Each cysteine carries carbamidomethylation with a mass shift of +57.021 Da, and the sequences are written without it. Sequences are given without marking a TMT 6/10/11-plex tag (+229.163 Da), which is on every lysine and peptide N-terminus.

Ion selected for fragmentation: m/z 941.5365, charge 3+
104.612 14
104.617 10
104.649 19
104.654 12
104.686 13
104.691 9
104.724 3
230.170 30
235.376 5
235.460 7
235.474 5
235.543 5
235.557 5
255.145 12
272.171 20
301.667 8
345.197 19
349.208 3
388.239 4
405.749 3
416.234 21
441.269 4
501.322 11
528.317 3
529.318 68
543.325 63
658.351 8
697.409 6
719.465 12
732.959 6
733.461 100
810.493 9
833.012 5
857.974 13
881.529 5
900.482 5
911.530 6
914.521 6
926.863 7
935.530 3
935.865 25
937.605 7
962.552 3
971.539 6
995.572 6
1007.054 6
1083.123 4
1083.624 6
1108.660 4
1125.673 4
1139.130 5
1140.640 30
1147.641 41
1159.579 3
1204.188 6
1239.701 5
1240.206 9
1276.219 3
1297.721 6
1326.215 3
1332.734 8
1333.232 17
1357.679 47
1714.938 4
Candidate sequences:
#1 DALPALANLKPTCVLEDATVPR | almost certain
Explained intensity: 74%
Bonds covered: 14 of 21
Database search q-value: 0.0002
Source protein: FAD-binding protein (DQK91_10490, A0A6P1ZFW2)
Position in protein: 325-346
Stretches of unproven order: P4-A5, P11-T12, C13-V14, L15-E16, A18-V20, P21-R22
Fragment matches:
  272.171 y2
  543.325 y5
  658.351 y6
  900.482 y8
  1159.579 y10
  1357.679 y12
  1714.938 y13
  857.974 y13++
  914.521 y14++
  971.539 y15++
  1007.054 y16++
  1147.641 y19++
  1204.188 y20++
  1239.701 y21++
  345.197 b1
  416.234 b2
  529.318 b3
  697.409 b5
  810.493 b6
  881.529 b7
  995.572 b8
  1108.660 b9
  733.461 b10++
  1083.123 b16++
  1140.640 b17++
  1276.219 b20++
  255.145 y2-NH3
  1139.130 y19-NH3++
  388.239 a2
  501.322 a3
  935.530 prec-H2O+++
  935.865 prec-NH3+++
  230.170 whole tag
  1083.624 b16++ iso1
  1240.206 y21++ iso1

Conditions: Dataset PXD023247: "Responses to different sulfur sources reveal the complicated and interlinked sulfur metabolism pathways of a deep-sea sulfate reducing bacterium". The sample is from Oceanidesulfovibrio marinus. Conditions of this sample: run type: fraction series; strain: CS1; material: cells. Enzyme: trypsin. Spectra were recorded on Q Exactive Plus using HCD fragmentation.